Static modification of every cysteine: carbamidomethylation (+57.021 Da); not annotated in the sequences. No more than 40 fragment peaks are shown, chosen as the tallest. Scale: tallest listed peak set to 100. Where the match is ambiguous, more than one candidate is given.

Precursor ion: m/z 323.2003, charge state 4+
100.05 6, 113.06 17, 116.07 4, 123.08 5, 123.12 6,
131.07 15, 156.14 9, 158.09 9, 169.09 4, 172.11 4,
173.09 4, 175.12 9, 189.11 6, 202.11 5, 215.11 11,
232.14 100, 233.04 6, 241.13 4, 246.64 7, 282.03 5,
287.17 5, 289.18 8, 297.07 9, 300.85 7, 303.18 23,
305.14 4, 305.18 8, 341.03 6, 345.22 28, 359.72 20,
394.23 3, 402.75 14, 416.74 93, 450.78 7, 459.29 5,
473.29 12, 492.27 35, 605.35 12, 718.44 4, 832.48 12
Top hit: TRPHILNLLGR
Conf.: 99%
Mods: none
Elemental formula: C57H100N20O14
Theoretical neutral mass: 1288.7728 Da
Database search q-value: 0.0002
Source protein: RNA polymerase-associated protein CTR9 (CTR9, P89105)
Protein's organism: Saccharomyces cerevisiae
Fragment annotation: 175.12 (y1 +R); 232.14 (y2 +G); 345.22 (y3 +L); 492.27 (b4); 246.64 (b4++); 605.35 (b5 +I); 303.18 (b5++); 718.44 (b6 +L); 359.72 (b6++); 832.48 (b7 +N); 416.74 (b7++); 473.29 (b8++ +L); 158.09 (y1-NH3); 215.11 (y2-NH3); 241.13 (b2-NH3)

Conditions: The sample comes from Saccharomyces cerevisiae. Proteolytic enzyme: trypsin. Instrument: Q Exactive, HCD.